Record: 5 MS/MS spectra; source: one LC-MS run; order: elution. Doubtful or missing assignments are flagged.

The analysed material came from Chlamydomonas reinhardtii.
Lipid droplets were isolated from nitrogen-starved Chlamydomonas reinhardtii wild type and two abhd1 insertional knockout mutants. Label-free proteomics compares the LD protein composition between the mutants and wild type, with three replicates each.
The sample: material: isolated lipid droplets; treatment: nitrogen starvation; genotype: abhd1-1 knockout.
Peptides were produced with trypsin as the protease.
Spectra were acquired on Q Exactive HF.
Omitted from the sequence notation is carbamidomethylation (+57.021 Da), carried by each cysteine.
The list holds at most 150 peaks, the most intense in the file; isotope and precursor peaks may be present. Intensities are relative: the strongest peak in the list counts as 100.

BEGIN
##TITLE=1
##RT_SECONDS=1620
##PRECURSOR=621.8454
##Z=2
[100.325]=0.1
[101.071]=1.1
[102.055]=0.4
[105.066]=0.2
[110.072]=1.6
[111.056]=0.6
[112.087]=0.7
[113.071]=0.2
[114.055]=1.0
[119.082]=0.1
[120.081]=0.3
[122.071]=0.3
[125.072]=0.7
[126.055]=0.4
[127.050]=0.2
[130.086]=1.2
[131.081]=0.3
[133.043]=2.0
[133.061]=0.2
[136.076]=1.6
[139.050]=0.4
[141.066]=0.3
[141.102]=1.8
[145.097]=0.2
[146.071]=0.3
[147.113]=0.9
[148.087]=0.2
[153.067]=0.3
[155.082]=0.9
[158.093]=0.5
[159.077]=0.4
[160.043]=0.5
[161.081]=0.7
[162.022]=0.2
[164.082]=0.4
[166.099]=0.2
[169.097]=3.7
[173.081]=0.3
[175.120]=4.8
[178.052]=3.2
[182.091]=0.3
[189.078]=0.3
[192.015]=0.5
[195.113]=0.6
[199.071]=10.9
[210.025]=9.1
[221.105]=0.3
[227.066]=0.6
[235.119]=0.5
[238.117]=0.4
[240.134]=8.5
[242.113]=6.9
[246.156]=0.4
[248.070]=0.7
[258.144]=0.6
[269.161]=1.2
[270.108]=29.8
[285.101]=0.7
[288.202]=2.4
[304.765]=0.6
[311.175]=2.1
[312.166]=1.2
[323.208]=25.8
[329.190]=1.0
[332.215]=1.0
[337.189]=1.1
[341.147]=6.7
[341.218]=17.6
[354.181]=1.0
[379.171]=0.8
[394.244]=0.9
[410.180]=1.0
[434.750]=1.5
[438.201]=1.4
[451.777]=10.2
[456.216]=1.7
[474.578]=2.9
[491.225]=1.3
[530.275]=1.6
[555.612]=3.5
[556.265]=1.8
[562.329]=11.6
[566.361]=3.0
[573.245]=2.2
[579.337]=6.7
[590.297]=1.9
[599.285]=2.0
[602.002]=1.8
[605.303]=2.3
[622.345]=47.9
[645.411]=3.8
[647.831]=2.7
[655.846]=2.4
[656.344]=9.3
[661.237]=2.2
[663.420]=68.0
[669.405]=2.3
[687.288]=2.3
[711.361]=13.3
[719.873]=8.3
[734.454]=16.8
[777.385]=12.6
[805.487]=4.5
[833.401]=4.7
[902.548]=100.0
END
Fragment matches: 114.055 a1, 130.086 y1-NH3, 141.102 AP-CO internal, 147.113 y1, 169.097 AP internal, 195.113 PP internal, 199.071 b2, 240.134 AAP internal, 242.113 a3, 270.108 b3, 323.208 y3-H2O, 332.215 y6++, 337.189 PAAP internal, 341.147 b4, 341.218 y3, 394.244 APPK internal, 438.201 b5, 451.777 y9++, 491.225 b6-H2O, 566.361 y5, 663.420 y6, 734.454 y7, 805.487 y8, 902.548 y9
Top hit: [Delta:H(2)C(2)]-DGAAPAAPPKPPK (80%)

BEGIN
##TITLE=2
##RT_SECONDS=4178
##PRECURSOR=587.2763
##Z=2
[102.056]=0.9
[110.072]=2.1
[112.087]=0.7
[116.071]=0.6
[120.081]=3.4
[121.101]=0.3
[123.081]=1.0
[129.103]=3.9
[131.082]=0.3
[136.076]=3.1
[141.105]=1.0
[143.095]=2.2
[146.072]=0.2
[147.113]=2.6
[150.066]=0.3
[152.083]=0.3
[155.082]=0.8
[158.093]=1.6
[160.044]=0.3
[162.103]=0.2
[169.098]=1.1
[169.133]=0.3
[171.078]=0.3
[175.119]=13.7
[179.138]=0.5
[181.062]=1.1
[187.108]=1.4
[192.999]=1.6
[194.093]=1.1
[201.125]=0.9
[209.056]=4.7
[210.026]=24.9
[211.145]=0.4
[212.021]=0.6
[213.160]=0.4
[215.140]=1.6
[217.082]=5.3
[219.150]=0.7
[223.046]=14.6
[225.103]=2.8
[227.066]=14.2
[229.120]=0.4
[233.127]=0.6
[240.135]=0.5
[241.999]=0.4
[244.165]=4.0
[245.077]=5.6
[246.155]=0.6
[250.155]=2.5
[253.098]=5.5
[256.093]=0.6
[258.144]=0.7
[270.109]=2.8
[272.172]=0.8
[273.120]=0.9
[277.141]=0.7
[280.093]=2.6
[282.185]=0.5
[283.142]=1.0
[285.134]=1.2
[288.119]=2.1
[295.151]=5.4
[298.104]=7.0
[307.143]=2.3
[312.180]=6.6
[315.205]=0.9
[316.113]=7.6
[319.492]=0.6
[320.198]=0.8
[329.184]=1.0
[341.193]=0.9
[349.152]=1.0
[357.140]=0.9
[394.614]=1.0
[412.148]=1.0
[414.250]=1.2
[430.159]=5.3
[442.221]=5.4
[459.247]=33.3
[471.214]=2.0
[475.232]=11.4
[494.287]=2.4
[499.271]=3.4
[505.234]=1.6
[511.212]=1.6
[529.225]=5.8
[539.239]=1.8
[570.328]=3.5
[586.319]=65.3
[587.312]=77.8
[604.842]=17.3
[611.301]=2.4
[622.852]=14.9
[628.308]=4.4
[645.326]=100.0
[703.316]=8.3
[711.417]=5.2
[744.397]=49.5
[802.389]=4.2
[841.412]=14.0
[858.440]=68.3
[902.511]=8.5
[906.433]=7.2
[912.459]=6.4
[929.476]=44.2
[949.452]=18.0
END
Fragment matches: 110.072 immonium H, 112.087 immonium R-NH3, 120.081 immonium F, 158.093 y1-NH3, 175.119 y1, 217.082 a2, 227.066 b2-H2O, 245.077 b2, 273.120 SAN internal, 285.134 FH internal, 288.119 a3, 295.151 y2-NH3, 298.104 b3-H2O, 312.180 y2, 316.113 b3, 412.148 b4-H2O, 430.159 b4, 442.221 y3-NH3, 459.247 y3, 471.214 WFH internal, 511.212 b5-H2O, 529.225 b5, 645.326 y4, 744.397 y5, 841.412 y6-NH3, 858.440 y6, 929.476 y7
Top hit: [Acetyl]-DSANVWFHR (85%)
Mods: acetylation on the N-terminus
Molecular formula: C53H72N16O15
Monoisotopic mass: 1172.5363 Da
Matched intensity: 52%
Order not shown by the fragments: D1-S2

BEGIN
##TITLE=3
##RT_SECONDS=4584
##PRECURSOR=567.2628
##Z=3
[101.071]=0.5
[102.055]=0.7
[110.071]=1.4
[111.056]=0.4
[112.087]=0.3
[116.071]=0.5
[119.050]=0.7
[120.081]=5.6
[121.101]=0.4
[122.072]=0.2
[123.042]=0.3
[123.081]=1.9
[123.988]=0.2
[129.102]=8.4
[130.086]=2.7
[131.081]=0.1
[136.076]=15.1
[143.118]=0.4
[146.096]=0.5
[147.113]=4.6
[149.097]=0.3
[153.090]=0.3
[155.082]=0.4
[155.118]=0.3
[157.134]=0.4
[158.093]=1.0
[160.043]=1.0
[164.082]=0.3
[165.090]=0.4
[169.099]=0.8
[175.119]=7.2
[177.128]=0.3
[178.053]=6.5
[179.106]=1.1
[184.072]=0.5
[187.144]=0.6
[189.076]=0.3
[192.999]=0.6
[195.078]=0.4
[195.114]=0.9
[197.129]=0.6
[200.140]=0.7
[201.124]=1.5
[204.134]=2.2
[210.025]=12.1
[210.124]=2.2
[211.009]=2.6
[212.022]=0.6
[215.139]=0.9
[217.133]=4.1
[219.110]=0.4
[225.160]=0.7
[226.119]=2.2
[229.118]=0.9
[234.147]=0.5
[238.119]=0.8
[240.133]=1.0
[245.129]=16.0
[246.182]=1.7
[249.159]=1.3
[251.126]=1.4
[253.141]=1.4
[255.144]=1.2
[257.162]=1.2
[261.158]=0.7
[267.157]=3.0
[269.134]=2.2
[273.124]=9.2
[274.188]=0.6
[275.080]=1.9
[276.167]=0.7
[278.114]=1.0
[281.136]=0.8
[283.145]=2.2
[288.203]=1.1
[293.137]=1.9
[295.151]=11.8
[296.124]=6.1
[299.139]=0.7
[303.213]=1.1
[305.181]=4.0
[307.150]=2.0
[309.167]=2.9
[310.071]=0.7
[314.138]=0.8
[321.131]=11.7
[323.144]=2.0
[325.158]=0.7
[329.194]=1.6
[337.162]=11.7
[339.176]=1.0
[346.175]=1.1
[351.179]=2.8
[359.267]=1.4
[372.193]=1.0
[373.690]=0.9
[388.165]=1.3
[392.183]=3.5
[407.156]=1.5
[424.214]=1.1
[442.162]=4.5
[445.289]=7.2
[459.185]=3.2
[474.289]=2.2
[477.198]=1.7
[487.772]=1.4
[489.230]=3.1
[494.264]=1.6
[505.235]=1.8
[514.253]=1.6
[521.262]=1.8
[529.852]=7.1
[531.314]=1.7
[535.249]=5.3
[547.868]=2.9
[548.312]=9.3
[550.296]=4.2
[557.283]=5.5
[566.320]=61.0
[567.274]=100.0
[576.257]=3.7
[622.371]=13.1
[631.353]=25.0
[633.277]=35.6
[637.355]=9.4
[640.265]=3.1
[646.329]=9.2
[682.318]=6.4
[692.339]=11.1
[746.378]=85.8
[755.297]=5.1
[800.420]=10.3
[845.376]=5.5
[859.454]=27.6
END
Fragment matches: 101.071 immonium Q, 120.081 b2-H2O++, 129.102 y1-H2O, 130.086 y1-NH3, 136.076 immonium Y, 147.113 y1, 201.124 y4-NH3++, 204.134 y2, 240.133 b2-NH3, 257.162 b2, 281.136 y5-NH3++, 305.181 y3, 372.193 b3, 535.249 b4, 682.318 b5, 692.339 y6, 845.376 b6
Top hit: KQN[Deamidated]YFYYNCLTGK (85%)
Mods: deamidation on N3
Molecular formula: C78H110N18O23S
Monoisotopic mass: 1698.7712 Da
Matched intensity: 11%
Order not shown by the fragments: K1-Q2, N8-L10

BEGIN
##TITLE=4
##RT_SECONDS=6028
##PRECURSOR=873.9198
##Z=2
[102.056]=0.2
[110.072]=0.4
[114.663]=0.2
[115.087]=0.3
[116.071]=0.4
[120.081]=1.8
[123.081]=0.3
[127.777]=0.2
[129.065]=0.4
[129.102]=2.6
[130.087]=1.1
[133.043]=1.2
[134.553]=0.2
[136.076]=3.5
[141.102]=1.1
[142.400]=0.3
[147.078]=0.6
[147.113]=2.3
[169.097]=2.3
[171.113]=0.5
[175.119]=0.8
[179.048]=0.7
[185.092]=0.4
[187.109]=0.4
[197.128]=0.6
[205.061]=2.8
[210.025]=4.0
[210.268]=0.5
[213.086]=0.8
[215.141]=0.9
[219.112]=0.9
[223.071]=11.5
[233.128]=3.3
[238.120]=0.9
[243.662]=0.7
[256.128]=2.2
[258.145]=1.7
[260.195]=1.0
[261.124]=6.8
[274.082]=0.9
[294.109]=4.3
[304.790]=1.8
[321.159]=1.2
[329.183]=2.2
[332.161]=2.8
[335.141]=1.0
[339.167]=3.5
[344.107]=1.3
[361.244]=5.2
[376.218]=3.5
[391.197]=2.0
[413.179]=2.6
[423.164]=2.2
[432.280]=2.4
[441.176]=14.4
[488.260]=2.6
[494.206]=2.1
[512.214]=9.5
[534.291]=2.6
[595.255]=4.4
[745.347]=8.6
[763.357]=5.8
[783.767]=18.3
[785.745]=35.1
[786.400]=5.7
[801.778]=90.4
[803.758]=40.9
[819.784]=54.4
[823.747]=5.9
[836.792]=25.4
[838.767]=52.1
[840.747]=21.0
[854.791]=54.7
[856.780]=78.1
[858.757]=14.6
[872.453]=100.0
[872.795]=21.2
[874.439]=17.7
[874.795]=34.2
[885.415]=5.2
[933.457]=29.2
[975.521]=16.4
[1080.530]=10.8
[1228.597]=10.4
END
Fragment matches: 120.081 immonium F, 129.102 y1-H2O, 130.087 y1-NH3, 136.076 immonium Y, 147.113 y1, 233.128 a2, 258.145 y2-NH3, 261.124 b2, 332.161 b3, 376.218 y3, 534.291 y5, 745.347 y7-H2O, 763.357 y7, 885.415 b8, 933.457 y9, 1080.530 y10
Top hit: YPASTFFAVS[Formyl]NSATQK (35%)

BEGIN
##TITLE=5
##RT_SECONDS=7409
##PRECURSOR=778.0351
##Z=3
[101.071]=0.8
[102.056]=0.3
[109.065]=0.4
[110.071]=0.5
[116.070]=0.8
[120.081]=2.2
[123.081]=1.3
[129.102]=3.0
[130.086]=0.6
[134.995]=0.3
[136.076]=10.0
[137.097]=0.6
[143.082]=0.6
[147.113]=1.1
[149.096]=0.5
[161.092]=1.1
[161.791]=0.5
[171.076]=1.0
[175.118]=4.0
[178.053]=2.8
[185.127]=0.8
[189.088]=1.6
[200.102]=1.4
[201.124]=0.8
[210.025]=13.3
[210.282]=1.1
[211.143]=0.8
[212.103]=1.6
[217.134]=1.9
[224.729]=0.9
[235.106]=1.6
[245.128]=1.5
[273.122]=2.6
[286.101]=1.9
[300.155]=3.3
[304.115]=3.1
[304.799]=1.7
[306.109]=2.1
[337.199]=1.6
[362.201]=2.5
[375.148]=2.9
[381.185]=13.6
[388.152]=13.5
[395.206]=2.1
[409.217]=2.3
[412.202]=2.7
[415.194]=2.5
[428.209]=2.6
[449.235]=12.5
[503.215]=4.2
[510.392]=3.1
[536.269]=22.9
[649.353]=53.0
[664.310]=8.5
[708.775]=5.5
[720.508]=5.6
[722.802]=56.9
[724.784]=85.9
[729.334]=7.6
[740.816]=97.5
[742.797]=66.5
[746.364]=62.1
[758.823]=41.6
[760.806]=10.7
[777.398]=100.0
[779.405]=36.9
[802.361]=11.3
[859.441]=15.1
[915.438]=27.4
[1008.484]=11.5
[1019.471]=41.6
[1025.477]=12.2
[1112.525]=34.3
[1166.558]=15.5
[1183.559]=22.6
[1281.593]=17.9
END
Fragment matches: 101.071 immonium Q, 129.102 y1-H2O, 130.086 y1-NH3, 136.076 immonium Y, 147.113 y1, 161.092 a2, 171.076 b2-H2O, 189.088 b2, 286.101 b3-H2O, 300.155 LDA internal, 304.115 b3, 362.201 y3, 375.148 b4, 449.235 y4, 503.215 b5, 536.269 y5, 649.353 y6, 802.361 b8, 915.438 b9, 1025.477 y9, 1112.525 y10, 1166.558 prec++, 1183.559 y11
Top hit: STDAQLDALYAASASW[Dioxidation]LSSSQK (85%)
Mods: dioxidation on W16
Molecular formula: C99H154N26O39
Monoisotopic mass: 2331.0866 Da
Matched intensity: 25%
Order not shown by the fragments: S1-T2, L6-A8, Y10-A11, A14-W16, S20-Q21